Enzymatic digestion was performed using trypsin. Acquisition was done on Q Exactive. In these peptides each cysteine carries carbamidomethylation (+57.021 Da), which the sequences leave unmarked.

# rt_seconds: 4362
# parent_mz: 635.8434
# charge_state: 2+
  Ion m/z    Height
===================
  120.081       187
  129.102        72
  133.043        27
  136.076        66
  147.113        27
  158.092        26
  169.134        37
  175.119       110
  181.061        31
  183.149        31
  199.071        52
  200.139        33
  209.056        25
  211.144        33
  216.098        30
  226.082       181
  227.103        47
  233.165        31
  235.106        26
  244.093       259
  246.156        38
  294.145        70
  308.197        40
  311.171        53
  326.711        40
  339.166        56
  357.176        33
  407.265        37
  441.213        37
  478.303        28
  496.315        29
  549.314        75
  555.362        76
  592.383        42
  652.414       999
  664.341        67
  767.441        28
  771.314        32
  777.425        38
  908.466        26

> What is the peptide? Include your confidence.
ENLFDPPIVAR - firm, 99%

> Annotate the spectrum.
F immonium (120.081) | y1-NH3 (158.092) | y1 (175.119) | internal PI-CO (183.149) | internal PI (211.144) | a2 (216.098) | b2-H2O (226.082) | b2 (244.093) | y2 (246.156) | internal PPI (308.197) | y6++ (326.711) | b3-H2O (339.166) | b3 (357.176) | internal PPIV (407.265) | internal PPIVA (478.303) | y5 (555.362) | y6 (652.414) | y7 (767.441)